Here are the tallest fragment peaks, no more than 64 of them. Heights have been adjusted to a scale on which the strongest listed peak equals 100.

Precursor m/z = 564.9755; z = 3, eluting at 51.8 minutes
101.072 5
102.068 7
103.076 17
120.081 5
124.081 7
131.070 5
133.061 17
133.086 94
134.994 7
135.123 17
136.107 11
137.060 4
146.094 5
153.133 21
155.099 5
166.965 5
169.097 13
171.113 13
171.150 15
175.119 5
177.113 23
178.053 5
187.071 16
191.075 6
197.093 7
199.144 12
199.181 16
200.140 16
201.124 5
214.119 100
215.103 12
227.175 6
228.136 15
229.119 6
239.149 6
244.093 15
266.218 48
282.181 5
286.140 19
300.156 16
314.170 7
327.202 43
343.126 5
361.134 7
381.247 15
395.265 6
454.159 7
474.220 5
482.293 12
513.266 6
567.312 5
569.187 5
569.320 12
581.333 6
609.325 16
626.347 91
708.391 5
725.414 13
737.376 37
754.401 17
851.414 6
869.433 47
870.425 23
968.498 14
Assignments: 153.133 [y1 +K(+6.02)]; 266.218 [y2 +L]; 381.247 [y3 +D]; 482.293 [y4 +T]; 569.320 [y5 +S]; 754.401 [y7 +QG]; 869.433 [y8 +D]; 968.498 [y9 +V]; 214.119 [b2 +VN]; 327.202 [b3 +I]; 626.347 [b6 +IGE]; 725.414 [b7 +V]; 135.123 [y1-H2O]; 136.107 [y1-NH3]; 737.376 [y7-NH3]; 851.414 [y8-H2O]; 197.093 [b2-NH3]; 609.325 [b6-NH3]; 708.391 [b7-NH3]; 171.113 [internal-IG]; 171.150 [internal-VV-CO]; 187.071 [internal-GE]; 199.144 [internal-VV]; 199.181 [internal-II-CO]; 200.140 [internal-NI-CO]; 201.124 [internal-EV-CO]; 215.103 [internal-VD]; 227.175 [internal-II]; 228.136 [internal-NI]; 229.119 [internal-EV]; 244.093 [internal-DQ]; 286.140 [internal-GEV]; 300.156 [internal-IGE]; 314.170 [internal-VVD]; 361.134 [internal-GSTD]; 101.072 [imm. Q]
Peptide: VNIIGEVVDQGSTDLK(+6.02) (0.99)
Modifications: a heavy SILAC label on K16
Elemental formula: C66[13C]6H123N19O27
Precursor error: +0.6 ppm
Intensity explained: 70%
Bonds covered: 11 of 15
Source protein: Gamma-adducin (Add3, Q9QYB5)
Location: 192-207
Taxon: Mus musculus
Observed mass: 1691.905 Da
Order not shown by the fragments: V1-N2, I4-E6, Q10-G11

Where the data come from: The sample was sourced from Mus musculus. Conditions of this sample: material: embryonic stem cells; silac mix: Tet1 FLAG IP (light) vs empty vector IP (heavy). The peptides result from digestion with trypsin. Instrument: LTQ Orbitrap Velos, HCD.